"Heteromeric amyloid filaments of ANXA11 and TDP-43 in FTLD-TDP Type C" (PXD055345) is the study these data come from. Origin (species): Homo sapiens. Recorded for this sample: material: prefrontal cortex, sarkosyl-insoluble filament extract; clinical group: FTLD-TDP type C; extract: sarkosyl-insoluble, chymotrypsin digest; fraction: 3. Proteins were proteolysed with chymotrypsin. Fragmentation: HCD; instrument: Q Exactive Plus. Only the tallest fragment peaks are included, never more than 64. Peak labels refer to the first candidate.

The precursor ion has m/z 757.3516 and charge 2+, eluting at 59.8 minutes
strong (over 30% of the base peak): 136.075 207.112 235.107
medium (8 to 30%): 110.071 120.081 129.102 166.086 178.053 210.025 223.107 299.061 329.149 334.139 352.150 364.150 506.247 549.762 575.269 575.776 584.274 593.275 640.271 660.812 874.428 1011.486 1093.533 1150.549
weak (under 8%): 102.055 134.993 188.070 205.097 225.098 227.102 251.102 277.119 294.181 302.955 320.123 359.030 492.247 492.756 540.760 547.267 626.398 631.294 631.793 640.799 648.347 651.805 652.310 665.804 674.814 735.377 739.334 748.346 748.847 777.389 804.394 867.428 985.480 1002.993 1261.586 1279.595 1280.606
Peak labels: 207.112 a2; 235.107 b2; 136.075 immonium Y; 584.274 b11-H2O^2; 329.149 y2; 110.071 immonium H; 1150.549 y10; 120.081 immonium F; 640.271 y5; 575.776 y10^2; 334.139 int FEG; 223.107 int SY-CO; 1093.533 y9; 506.247 b9^2; 1011.486 b9; 549.762 b10^2; 166.086 y1; 593.275 b11^2; 364.150 b3; 874.428 b8; 540.760 b10-H2O^2; 739.334 y6; 1280.606 y11 iso1; 631.793 y11-H2O^2 iso1; 251.102 int SY; 1279.595 y11; 102.055 immonium E; 748.847 precursor-H2O^2 iso1; 665.804 b12-H2O^2; 631.294 y11-H2O^2; 547.267 y9^2; 674.814 b12^2; 748.346 precursor-H2O^2; 867.428 y7; 225.098 int HS; 227.102 int PE; 1261.586 y11-H2O; 277.119 int FE
Best candidate: SFEGPEKVHSSYF (near certain)
Mods: none
Backbone bonds with an ion: 10 of 12
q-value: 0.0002
Protein's organism: Homo sapiens